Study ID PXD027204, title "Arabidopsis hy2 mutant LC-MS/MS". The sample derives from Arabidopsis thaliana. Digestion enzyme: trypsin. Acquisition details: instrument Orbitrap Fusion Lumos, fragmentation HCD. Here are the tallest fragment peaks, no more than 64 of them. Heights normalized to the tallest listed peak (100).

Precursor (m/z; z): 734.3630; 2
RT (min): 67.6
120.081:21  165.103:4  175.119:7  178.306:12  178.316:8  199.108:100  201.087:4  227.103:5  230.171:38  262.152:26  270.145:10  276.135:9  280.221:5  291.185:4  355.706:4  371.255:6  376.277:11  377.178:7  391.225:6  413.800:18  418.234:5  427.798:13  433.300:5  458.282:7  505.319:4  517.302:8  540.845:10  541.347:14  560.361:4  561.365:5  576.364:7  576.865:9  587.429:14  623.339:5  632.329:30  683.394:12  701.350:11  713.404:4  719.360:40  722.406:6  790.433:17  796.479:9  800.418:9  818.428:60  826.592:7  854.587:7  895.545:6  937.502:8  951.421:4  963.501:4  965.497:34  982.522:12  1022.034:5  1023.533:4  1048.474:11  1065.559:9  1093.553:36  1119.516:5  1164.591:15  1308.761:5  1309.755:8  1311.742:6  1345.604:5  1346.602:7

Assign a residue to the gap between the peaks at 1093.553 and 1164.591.
The spacing of 71.038 matches alanine (A), whose residue mass is 71.037.

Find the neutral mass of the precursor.
Using (m/z − 1.00728) × 2, the mass is 1466.711 Da.

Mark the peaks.
951.42 is y9, 418.23 is b2 +[+229.1629]-GM, 517.30 is b3 +V, 632.33 is b4 +D, 719.36 is b5 +S, 818.43 is b6 +V, 965.50 is b7 +F, 1093.55 is b8 +Q, 1164.59 is b9 +A, 701.35 is b5-H2O, 800.42 is b6-H2O, 790.43 is a6, 937.50 is a7, 1065.56 is a8, 120.08 is immonium F, 230.17 is intact tag

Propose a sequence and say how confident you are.
  [+229.1629]-GMVDSVFQAPMG	0.99

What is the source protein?
Ribulose bisphosphate carboxylase/oxygenase activase, chloroplastic (RCA, P10896), residues 90 to 101 (shared; other genes: 1).

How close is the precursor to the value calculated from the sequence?
The theoretical m/z is 734.3623, which gives an error of +0.9 ppm.

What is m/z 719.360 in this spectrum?
m/z 719.360 represents b5, namely the first 5 residues (GMVDS), charge 1+.

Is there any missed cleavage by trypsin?
Zero.